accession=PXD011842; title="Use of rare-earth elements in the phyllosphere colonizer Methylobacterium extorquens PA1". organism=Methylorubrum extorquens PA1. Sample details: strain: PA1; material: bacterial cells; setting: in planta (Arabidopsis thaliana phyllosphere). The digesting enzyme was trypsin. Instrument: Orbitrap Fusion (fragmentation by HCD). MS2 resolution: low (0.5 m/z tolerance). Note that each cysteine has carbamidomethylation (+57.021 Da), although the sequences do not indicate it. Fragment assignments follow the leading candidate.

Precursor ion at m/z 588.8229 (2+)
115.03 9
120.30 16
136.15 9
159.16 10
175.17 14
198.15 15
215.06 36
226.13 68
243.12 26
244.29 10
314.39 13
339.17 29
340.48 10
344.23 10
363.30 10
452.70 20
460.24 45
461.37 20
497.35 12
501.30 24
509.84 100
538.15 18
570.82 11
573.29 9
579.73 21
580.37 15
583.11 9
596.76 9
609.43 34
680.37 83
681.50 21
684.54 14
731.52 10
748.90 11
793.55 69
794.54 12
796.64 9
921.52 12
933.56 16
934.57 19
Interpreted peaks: imm. Y = 136.15, b2 = 159.16, y1 = 175.17, b5 = 497.35, y9(2+) = 509.84, precursor-H2O(2+) = 579.73, y5 = 609.43, y6 = 680.37, y6 13C = 681.50, y7 = 793.55, y7 13C = 794.54, y8 = 921.52
Possible sequences:
1) ASPQIAASIYR | 0.99
Modified residues: none
Intensity explained: 44%
Bonds covered: 6 of 10
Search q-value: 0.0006
Observed mass: 1175.631 Da